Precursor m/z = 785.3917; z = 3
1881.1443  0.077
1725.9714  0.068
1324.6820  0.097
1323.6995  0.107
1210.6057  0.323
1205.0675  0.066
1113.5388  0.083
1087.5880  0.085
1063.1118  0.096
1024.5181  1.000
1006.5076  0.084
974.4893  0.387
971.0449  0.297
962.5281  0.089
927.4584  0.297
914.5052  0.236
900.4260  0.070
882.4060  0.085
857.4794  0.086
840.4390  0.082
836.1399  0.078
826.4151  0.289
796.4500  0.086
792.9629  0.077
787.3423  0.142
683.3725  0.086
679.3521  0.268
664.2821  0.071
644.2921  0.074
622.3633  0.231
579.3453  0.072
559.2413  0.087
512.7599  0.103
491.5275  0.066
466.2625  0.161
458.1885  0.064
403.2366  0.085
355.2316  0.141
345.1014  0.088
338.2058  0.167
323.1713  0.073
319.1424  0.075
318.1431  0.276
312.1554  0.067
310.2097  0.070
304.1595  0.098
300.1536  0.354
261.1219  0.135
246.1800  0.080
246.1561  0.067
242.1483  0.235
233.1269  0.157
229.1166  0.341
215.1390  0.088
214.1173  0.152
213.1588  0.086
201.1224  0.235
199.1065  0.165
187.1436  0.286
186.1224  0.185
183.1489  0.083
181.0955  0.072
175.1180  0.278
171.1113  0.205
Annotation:
175.1180 → y1
246.1561 → y2
679.3521 → y6
826.4151 → y7
927.4584 → y8
1024.5181 → y9
512.7599 → y9²⁺
215.1390 → b2
559.2413 → b5
787.3423 → b7
900.4260 → b8
1006.5076 → y9-H2O
312.1554 → b3-H2O
882.4060 → b8-H2O
187.1436 → a2
318.1431 → int PYG
345.1014 → int DND
458.1885 → int IDND
First choice: TIDNDLDLPYGIPTFGFQTAR
Estimated confidence: near certain
Next best: n/a
Elemental formula: C107H160N26O34 | Calculated monoisotopic mass: 2353.1590 Da | Precursor error: -2.4 ppm | Backbone bonds with an ion: 10 of 20 | From protein: Pyrophosphate--fructose 6-phosphate 1-phosphotransferase (pfp, A0A0K2GGX4) | Location: 135-155 | Protein's organism: Nitrospira moscoviensis | Observed mass: 2353.153 Da

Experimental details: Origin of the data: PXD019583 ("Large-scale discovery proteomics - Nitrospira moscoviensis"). This one is from Nitrospira moscoviensis. Digestion protease: trypsin. Acquisition instrument: Q Exactive.